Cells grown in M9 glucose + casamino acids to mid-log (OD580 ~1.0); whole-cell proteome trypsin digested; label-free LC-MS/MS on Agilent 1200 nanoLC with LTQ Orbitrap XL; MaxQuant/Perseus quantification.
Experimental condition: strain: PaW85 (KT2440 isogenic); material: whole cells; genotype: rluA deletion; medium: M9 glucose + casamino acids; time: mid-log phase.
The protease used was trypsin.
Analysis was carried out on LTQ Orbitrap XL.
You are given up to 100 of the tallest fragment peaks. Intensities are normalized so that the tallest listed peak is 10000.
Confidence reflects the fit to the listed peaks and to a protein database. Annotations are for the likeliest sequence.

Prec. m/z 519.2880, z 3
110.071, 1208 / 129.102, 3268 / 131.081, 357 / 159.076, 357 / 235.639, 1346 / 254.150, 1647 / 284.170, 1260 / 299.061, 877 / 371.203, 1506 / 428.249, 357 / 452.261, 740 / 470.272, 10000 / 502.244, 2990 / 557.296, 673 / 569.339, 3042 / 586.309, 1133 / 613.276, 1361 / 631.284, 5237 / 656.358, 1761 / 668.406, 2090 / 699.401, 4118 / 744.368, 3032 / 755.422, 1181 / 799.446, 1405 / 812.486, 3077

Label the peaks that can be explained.
631.284 y5
699.401 b7
129.102 y1-H2O
812.486 b8
744.368 y6
502.244 y4
254.150 b3-H2O
371.203 y3
613.276 y5-H2O
284.170 y2
110.071 immonium H
586.309 y10++
131.081 a2
428.249 internal-LKDA
159.076 b2

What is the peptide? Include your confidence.
GTLLKDALLEMSHK
Posterior probability: 99%

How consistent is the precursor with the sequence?
That is an error of -1.2 ppm, since the calculated m/z is 519.2886.

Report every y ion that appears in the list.
y2, y3, y4, y5, y6 and y10.

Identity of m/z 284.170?
The annotation at m/z 284.170 is y2, which stands for the last 2 residues (HK), charge 1+.